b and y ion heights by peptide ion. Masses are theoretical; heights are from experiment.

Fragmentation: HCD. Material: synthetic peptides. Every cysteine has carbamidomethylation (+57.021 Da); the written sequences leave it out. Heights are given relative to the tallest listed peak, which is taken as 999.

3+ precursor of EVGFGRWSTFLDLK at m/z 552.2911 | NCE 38
    147.113 = 646 (y1)
    229.118 = 155 (b2)
    260.197 = 999 (y2)
    286.140 = 14 (b3)
    375.224 = 292 (y3)
    488.308 = 187 (y4)
    583.322 = 22 (y9(2+))
    584.283 = 19 (b10(2+))
    611.833 = 299 (y10(2+))
    635.376 = 162 (y5)
    685.367 = 66 (y11(2+))
    713.878 = 458 (y12(2+))
    736.424 = 75 (y6)
    763.412 = 21 (y13(2+))
    823.456 = 68 (y7)
    1009.535 = 33 (y8)
    1020.490 = 15 (b9)
    1167.558 = 633 (b10)
    1280.642 = 59 (b11)

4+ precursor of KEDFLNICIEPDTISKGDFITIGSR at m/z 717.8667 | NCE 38
    175.119 = 536 (y1)
    258.145 = 78 (b2)
    262.151 = 51 (y2)
    319.172 = 401 (y3)
    373.172 = 91 (b3)
    430.729 = 75 (b7(2+))
    432.257 = 232 (y4)
    520.240 = 398 (b4)
    533.304 = 745 (y5)
    547.304 = 124 (y10(2+))
    590.820 = 160 (y11(2+))
    633.324 = 367 (b5)
    646.388 = 164 (y6)
    647.362 = 108 (y12(2+))
    697.886 = 186 (y13(2+))
    747.367 = 576 (b6)
    755.399 = 119 (y14(2+))
    793.457 = 454 (y7)
    803.925 = 628 (y15(2+))
    860.451 = 427 (b7)
    868.447 = 123 (y16(2+))
    908.484 = 130 (y8)
    924.989 = 56 (y17(2+))
    965.505 = 999 (y9)
    1020.482 = 153 (b8)
    1093.600 = 310 (y10)
    1180.632 = 565 (y11)
    1293.716 = 90 (y12)

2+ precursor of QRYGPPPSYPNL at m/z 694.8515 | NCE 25
    132.102 = 17 (y1)
    246.145 = 43 (y2)
    285.167 = 25 (b2)
    343.198 = 841 (y3)
    350.182 = 14 (b6(2+))
    442.225 = 11 (b8(2+))
    448.230 = 20 (b3)
    505.252 = 46 (b4)
    506.261 = 117 (y4)
    523.756 = 61 (b9(2+))
    572.283 = 54 (b10(2+))
    602.305 = 47 (b5)
    629.304 = 95 (b11(2+))
    690.346 = 37 (y6)
    699.357 = 45 (b6)
    787.398 = 40 (y7)
    883.442 = 133 (b8)
    884.451 = 98 (y8)
    941.473 = 17 (y9)
    1046.505 = 999 (b9)
    1104.536 = 20 (y10)

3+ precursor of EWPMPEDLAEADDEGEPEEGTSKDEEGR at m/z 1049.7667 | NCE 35
    175.119 = 247 (y1)
    181.095 = 36 (y3(2+))
    232.140 = 259 (y2)
    316.129 = 368 (b2)
    361.183 = 177 (y3)
    410.693 = 75 (y7(2+))
    490.226 = 635 (y4)
    554.249 = 74 (y10(2+))
    605.253 = 366 (y5)
    667.297 = 432 (y12(2+))
    733.348 = 158 (y6)
    820.380 = 251 (y7)
    921.427 = 144 (y8)
    975.396 = 105 (y18(2+))
    978.449 = 431 (y9)
    1075.436 = 90 (y20(2+))
    1107.491 = 300 (y10)
    1236.534 = 126 (y11)
    1333.587 = 999 (y12)
    1462.629 = 75 (y13)
    1519.651 = 177 (y14)
    1648.693 = 75 (y15)
    1763.720 = 131 (y16)

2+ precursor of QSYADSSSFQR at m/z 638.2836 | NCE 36
    175.119 = 330 (y1)
    303.178 = 103 (y2)
    450.246 = 167 (y3)
    537.278 = 287 (y4)
    624.310 = 624 (y5)
    711.342 = 999 (y6)
    897.406 = 209 (y8)

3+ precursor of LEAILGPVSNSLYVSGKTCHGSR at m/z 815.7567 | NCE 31
    175.119 = 128 (y1)
    243.134 = 665 (b2)
    314.171 = 999 (b3)
    319.172 = 63 (y3)
    427.255 = 317 (b4)
    717.310 = 94 (y6)
    783.378 = 58 (y14(2+))
    826.894 = 262 (y15(2+))
    876.428 = 51 (y16(2+))
    902.426 = 179 (y8)
    924.955 = 473 (y17(2+))
    953.465 = 914 (y18(2+))
    989.458 = 277 (y9)
    1010.007 = 645 (y19(2+))
    1066.549 = 70 (y20(2+))
    1088.527 = 205 (y10)
    1102.068 = 177 (y21(2+))
    1251.590 = 224 (y11)
    1364.674 = 87 (y12)
    1451.706 = 50 (y13)
    1565.749 = 61 (y14)
    1652.781 = 48 (y15)

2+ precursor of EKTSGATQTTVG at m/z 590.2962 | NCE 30
    175.108 = 999 (y2)
    258.145 = 122 (b2)
    276.155 = 142 (y3)
    359.193 = 124 (b3)
    377.203 = 64 (y4)
    402.198 = 124 (b8(2+))
    446.225 = 53 (b4)
    452.722 = 80 (b9(2+))
    503.246 = 153 (b5)
    505.262 = 33 (y5)
    525.775 = 75 (y11(2+))
    574.283 = 233 (b6)
    675.331 = 208 (b7)
    803.389 = 293 (b8)
    904.437 = 262 (b9)
    1005.485 = 599 (b10)

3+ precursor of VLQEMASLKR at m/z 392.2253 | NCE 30
    175.119 = 642 (y1)
    213.160 = 254 (b2)
    252.169 = 98 (y4(2+))
    287.687 = 202 (y5(2+))
    303.214 = 176 (y2)
    353.207 = 227 (y6(2+))
    416.298 = 226 (y3)
    417.729 = 105 (y7(2+))
    481.758 = 176 (y8(2+))
    503.330 = 715 (y4)
    538.300 = 238 (y9(2+))
    574.367 = 935 (y5)
    705.408 = 999 (y6)
    834.450 = 807 (y7)
    962.509 = 41 (y8)

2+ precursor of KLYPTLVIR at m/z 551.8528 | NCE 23
    175.119 = 92 (y1)
    242.186 = 479 (b2)
    288.203 = 21 (y2)
    349.732 = 103 (y6(2+))
    405.250 = 626 (b3)
    431.263 = 398 (y7(2+))
    487.805 = 17 (y8(2+))
    500.355 = 17 (y4)
    502.302 = 14 (b4)
    601.403 = 45 (y5)
    698.456 = 999 (y6)
    716.434 = 13 (b6)
    815.503 = 18 (b7)
    861.519 = 859 (y7)
    928.587 = 36 (b8)
    974.603 = 576 (y8)

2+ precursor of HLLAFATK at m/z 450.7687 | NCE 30
    147.113 = 999 (y1)
    248.160 = 302 (y2)
    251.150 = 888 (b2)
    319.198 = 106 (y3)
    364.234 = 108 (b3)
    435.271 = 129 (b4)
    466.266 = 76 (y4)
    537.303 = 213 (y5)
    582.340 = 181 (b5)
    650.387 = 888 (y6)
    653.377 = 158 (b6)
    763.471 = 441 (y7)

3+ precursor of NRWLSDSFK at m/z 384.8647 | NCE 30
    147.113 = 932 (y1)
    229.119 = 72 (b3(2+))
    271.151 = 921 (b2)
    294.181 = 510 (y2)
    329.177 = 45 (b5(2+))
    381.213 = 840 (y3)
    457.231 = 832 (b3)
    496.240 = 421 (y4)
    519.772 = 130 (y8(2+))
    570.315 = 297 (b4)
    583.272 = 999 (y5)
    696.356 = 58 (y6)

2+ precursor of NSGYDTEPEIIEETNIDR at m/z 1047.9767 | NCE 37
    175.119 = 441 (y1)
    202.082 = 446 (b2)
    259.104 = 242 (b3)
    290.146 = 80 (y2)
    403.230 = 58 (y3)
    517.273 = 67 (y4)
    618.321 = 249 (y5)
    747.363 = 178 (y6)
    876.406 = 168 (y7)
    989.490 = 280 (y8)
    1102.574 = 205 (y9)
    1231.616 = 69 (y10)
    1328.669 = 999 (y11)
    1457.712 = 66 (y12)
    1558.760 = 78 (y13)
    1673.786 = 43 (y14)

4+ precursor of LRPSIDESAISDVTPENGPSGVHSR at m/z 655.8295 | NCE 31
    175.119 = 36 (y1)
    262.151 = 77 (y2)
    270.192 = 106 (b2)
    341.698 = 25 (b6(2+))
    370.196 = 28 (y7(2+))
    379.520 = 67 (y11(3+))
    398.707 = 29 (y8(2+))
    399.210 = 140 (y3)
    406.219 = 62 (b7(2+))
    413.202 = 55 (y12(3+))
    449.735 = 137 (b8(2+))
    454.277 = 9 (b4)
    455.728 = 64 (y9(2+))
    485.254 = 152 (b9(2+))
    520.249 = 46 (y10(2+))
    541.796 = 77 (b10(2+))
    551.273 = 39 (y16(3+))
    555.300 = 59 (y5)
    567.361 = 62 (b5)
    568.776 = 999 (y11(2+))
    585.312 = 144 (b11(2+))
    619.300 = 469 (y12(2+))
    642.332 = 51 (y6)
    642.825 = 40 (b12(2+))
    668.834 = 80 (y13(2+))
    682.388 = 105 (b6)
    692.359 = 18 (b13(2+))
    726.347 = 105 (y14(2+))
    739.385 = 127 (y7)
    742.883 = 37 (b14(2+))
    769.863 = 379 (y15(2+))
    796.406 = 168 (y8)
    811.431 = 122 (b7)
    826.405 = 86 (y16(2+))
    836.409 = 12 (y24(3+))
    861.924 = 20 (y17(2+))
    898.463 = 136 (b8)
    910.449 = 116 (y9)
    969.500 = 557 (b9)
    969.961 = 16 (y19(2+))
    1039.492 = 37 (y10)
    1082.584 = 52 (b10)
    1111.550 = 11 (b22(2+))
    1136.544 = 304 (y11)
    1169.616 = 12 (b11)
    1237.592 = 43 (y12)
    1284.643 = 39 (b12)
    1383.711 = 11 (b13)